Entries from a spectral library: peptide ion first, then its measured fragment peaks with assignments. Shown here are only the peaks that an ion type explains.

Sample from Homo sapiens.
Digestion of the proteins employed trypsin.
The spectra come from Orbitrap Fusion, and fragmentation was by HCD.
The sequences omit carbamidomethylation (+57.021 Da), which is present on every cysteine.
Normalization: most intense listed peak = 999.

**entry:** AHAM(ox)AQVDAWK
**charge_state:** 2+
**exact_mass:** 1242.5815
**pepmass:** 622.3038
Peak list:
mass = 110.072 | ab = 502 | id = H immonium
mass = 129.103 | ab = 999 | id = y1-H2O
mass = 130.087 | ab = 403 | id = y1-NH3
mass = 147.114 | ab = 300 | id = y1
mass = 159.093 | ab = 382 | id = W immonium
mass = 181.109 | ab = 248 | id = a2
mass = 209.104 | ab = 779 | id = b2
mass = 262.131 | ab = 55 | id = b3-H2O
mass = 280.142 | ab = 187 | id = b3
mass = 333.192 | ab = 233 | id = y2
mass = 404.230 | ab = 86 | id = y3
mass = 414.199 | ab = 45 | id = int. AQVD
mass = 519.260 | ab = 65 | id = y4
mass = 817.422 | ab = 58 | id = y7
mass = 840.372 | ab = 49 | id = b8
mass = 900.464 | ab = 46 | id = y8-CH4SO
mass = 971.499 | ab = 91 | id = y9-CH4SO
Estimated probability: 99%